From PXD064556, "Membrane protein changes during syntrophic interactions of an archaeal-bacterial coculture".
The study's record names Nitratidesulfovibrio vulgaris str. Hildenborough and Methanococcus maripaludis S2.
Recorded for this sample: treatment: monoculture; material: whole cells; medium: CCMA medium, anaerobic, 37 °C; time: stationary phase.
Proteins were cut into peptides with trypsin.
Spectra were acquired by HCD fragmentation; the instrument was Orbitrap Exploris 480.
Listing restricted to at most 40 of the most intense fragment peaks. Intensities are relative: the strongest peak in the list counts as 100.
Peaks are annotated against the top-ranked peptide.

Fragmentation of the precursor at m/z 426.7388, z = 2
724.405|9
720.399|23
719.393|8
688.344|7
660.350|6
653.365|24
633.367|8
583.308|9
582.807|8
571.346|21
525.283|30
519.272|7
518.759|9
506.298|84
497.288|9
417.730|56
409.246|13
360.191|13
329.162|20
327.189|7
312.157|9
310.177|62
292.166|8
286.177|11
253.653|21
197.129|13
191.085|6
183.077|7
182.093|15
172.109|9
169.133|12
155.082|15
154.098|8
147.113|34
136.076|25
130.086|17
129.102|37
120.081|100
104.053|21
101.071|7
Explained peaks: y1 +K = 147.11 | y2 +Y = 310.18 | y3 +V = 409.25 | y4 +P = 506.30 | y4²⁺ = 253.65 | y5 +F = 653.37 | y5²⁺ = 327.19 | y6 +A = 724.41 | y1-H2O = 129.10 | y1-NH3 = 130.09 | y2-H2O = 292.17 | b2-H2O = 182.09 | b2-NH3 = 183.08 | b3-H2O = 329.16 | b5-H2O = 525.28 | b6-H2O = 688.34 | a1 = 101.07 | a2 = 172.11 | precursor-H2O²⁺ = 417.73 | int. PV-CO = 169.13 | int. PV = 197.13 | int. PVY = 360.19 | immonium F = 120.08 | immonium Y = 136.08
Sequence: QAFPVYK
Confidence in the match: 99%
Lower-ranked matches: none
Modifications: none
Chemical formula: C42H61N9O10
Precursor error: +10.4 ppm
Share of listed intensity explained: 78%
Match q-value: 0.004
From protein: Large ribosomal subunit protein uL3 (rpl3, Q6LX10)
Location: 40-46
Species: Methanococcus maripaludis